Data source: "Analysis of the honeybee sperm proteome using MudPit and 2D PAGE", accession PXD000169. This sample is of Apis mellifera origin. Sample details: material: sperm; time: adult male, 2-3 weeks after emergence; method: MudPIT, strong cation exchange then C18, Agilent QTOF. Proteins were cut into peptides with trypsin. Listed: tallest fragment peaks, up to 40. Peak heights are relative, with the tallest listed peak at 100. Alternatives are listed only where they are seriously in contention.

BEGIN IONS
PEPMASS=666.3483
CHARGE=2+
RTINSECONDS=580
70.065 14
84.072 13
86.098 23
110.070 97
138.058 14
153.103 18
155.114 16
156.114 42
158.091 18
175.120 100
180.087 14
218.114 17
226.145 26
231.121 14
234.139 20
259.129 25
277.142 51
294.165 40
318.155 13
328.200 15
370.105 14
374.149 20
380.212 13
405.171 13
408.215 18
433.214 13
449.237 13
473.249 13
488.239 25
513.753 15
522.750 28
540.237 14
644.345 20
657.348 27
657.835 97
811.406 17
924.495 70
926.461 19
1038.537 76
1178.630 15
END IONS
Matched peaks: y1 = 175.12 | H immonium = 110.07 | prec-NH3++ = 657.84 | y9 = 1038.54 | y8 = 924.50 | b2-NH3 = 277.14 | b2 = 294.17 | b9++ = 522.75 | prec-H2O++ = 657.35 | b4-NH3 = 488.24 | L/I immonium = 86.10 | y1-NH3 = 158.09 | b3 = 408.22 | b9-H2O++ = 513.75 | y3-NH3 = 328.20 | P immonium = 70.07 | a3 = 380.21 | PAYT internal = 433.21
Sequence: HRNPAYTFGIR - 0.90
Share of listed intensity explained: 66%; Organism: Apis mellifera